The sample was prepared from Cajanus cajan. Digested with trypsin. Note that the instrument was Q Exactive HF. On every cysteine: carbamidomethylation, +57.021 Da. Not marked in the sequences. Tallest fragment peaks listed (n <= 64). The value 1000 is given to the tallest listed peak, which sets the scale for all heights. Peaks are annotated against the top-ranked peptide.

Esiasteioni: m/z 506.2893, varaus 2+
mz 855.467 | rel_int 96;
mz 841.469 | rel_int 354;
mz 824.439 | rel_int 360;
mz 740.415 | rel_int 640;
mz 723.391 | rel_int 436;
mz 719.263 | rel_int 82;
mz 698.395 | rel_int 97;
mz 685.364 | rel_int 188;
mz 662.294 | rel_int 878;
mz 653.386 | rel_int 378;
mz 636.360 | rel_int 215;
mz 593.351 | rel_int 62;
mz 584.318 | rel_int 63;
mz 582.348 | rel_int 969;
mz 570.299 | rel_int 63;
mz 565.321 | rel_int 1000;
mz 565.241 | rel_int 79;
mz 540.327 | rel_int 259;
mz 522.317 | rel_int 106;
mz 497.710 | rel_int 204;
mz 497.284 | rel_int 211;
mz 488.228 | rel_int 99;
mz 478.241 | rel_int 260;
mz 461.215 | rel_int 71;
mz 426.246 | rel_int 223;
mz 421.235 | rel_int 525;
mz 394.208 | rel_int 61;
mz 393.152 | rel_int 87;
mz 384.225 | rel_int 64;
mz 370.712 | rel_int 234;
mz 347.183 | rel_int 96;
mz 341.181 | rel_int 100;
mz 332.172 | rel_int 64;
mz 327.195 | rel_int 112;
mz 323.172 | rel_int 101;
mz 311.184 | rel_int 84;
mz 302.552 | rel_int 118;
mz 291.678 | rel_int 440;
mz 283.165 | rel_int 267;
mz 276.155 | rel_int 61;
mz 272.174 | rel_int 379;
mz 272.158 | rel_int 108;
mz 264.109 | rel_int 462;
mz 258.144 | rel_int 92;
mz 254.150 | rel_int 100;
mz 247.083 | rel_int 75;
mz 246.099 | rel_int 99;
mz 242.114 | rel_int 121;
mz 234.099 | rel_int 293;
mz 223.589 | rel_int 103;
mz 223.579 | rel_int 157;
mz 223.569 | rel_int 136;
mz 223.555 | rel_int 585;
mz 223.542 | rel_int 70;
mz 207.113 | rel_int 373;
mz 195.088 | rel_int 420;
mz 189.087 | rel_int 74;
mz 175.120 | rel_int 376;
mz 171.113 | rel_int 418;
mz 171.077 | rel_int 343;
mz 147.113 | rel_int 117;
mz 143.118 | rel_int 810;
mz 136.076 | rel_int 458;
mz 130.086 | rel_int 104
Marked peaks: 143.118 = a2, 171.077 = TS-H2O internal, 171.113 = b2, 175.120 = y1, 189.087 = TS internal, 254.150 = b3-H2O, 272.158 = b3, 272.174 = y2, 283.165 = y5-NH3++, 291.678 = y5++, 311.184 = PGR internal, 327.195 = y6++, 341.181 = b4-H2O, 370.712 = b8++, 421.235 = y8++, 497.284 = precursor-H2O++, 565.321 = y5-NH3, 582.348 = y5, 636.360 = y6-NH3, 653.386 = y6, 723.391 = b8-NH3, 740.415 = b8, 824.439 = y8-NH3, 841.469 = y8
Peptide call: GLTSAPGRPR
Certainty: 0.99
PTMs: none; Monoisotopic mass: 1010.5621 Da; Precursor mass error: +1.9 ppm; Intensity explained: 56%; Backbone bonds with an ion: 6 of 9; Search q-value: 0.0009; Protein: peptidylprolyl isomerase (KK1_012281, A0A151TG42); Protein positions: 196-205; Organism: Cajanus cajan; Order not shown by the fragments: G1-L2, P6-R8